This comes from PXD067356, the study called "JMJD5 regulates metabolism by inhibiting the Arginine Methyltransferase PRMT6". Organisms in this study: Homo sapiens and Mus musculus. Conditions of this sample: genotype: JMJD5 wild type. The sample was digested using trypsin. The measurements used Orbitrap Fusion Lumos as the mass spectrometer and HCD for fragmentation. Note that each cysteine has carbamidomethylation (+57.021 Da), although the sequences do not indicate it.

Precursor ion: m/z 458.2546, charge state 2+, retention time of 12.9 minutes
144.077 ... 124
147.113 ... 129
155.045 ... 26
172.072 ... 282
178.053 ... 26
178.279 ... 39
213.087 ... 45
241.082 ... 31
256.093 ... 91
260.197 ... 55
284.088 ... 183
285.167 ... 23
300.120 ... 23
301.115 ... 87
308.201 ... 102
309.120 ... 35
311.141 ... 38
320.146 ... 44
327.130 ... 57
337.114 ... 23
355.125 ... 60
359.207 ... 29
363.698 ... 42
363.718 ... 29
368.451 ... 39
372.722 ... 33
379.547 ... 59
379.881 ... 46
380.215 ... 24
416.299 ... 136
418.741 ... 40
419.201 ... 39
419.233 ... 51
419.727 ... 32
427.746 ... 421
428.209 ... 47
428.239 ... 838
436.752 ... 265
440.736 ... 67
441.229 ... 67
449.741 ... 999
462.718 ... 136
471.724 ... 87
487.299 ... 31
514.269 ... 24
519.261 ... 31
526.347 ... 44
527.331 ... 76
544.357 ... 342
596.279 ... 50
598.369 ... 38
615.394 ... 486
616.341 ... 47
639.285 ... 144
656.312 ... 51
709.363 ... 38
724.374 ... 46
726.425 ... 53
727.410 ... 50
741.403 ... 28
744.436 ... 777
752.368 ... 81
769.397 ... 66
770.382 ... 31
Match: (+43.01)-QEAQRLK
Probability correct: 0.75
Other candidates: anything else [0.25]
Precursor neutral mass: 914.495 Da
Identified fragments:
y1	147.113
y2	260.197
y3	416.299
y4	544.357
y5	615.394
y5^2+	308.201
y6	744.436
y6^2+	372.722
b1	172.072
b2	301.115
b5	656.312
b6	769.397
y4-H2O	526.347
y4-NH3	527.331
y5-NH3	598.369
y6-H2O	726.425
y6-NH3	727.410
y6-H2O^2+	363.718
b2-NH3	284.088
b3-NH3	355.125
b5-NH3	639.285
b5-NH3^2+	320.146
b6-NH3	752.368
a1	144.077
a6	741.403
prec-NH3^2+	449.741
int(QR)	285.167